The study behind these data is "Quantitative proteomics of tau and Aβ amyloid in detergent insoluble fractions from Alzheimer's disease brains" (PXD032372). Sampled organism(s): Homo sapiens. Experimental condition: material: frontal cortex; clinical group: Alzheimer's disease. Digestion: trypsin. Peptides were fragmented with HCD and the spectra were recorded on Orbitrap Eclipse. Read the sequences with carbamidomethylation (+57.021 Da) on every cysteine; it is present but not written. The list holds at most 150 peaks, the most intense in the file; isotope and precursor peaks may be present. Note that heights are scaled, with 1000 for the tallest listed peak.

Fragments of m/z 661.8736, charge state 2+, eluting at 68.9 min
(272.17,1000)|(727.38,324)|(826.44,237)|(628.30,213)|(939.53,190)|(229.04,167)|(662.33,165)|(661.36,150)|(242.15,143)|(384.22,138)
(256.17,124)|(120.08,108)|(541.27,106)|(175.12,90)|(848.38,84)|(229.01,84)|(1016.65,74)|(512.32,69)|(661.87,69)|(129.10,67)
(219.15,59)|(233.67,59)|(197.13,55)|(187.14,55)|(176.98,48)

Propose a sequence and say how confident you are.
{"AALQLVVSPGDPR": "99%"}

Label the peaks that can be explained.
y1 175.12 | int LQ 242.15 | b3 256.17 | y2 272.17 | b4 384.22 | y5 541.27 | y6 628.30 | y7 727.38 | y8 826.44 | y9 939.53

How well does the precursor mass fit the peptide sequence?
The m/z calculates to 661.8750, so the error is -2.1 ppm.

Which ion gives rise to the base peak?
The identity of the m/z 272.17 peak is y2: the last 2 residues (PR), charge 1+.

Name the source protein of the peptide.
Serine/threonine-protein kinase PAK 5 (PAK5, Q9P286), residues 434 to 446.